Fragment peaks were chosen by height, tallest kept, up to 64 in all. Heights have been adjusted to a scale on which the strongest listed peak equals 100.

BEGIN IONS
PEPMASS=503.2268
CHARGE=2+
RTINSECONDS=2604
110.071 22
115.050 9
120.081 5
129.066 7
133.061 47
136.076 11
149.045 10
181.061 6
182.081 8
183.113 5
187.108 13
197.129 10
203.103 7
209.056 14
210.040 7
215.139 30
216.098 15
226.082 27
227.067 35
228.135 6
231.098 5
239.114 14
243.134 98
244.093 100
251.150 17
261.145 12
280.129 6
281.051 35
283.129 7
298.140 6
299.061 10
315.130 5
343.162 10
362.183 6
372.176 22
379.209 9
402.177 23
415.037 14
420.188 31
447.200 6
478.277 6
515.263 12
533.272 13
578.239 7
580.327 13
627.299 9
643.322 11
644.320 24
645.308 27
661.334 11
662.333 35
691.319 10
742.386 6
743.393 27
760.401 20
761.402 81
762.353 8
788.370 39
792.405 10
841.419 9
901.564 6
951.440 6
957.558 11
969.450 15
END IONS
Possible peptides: {"NEAIMHQY": 0.99}
Elemental formula: C43H64N12O14S
Precursor mass error: +0.5 ppm
Explained intensity: 22%
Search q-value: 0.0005
Protein's organism: Homo sapiens
What each peak is:
110.071  immonium H
136.076  immonium Y
182.081  y1
216.098  a2
226.082  b2-H2O
227.067  b2-NH3
244.093  b2
315.130  b3
447.200  y3
578.239  y4
691.319  y5
762.353  y6

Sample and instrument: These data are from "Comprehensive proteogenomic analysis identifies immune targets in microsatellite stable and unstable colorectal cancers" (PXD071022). The specimen is from Homo sapiens. Conditions of this sample: material: primary tumor tissue (large intestine); clinical group: colorectal adenocarcinoma; extract: HLA class I peptides (W6/32 immunoprecipitation). The samples were not digested with a protease. Acquired on Orbitrap Ascend.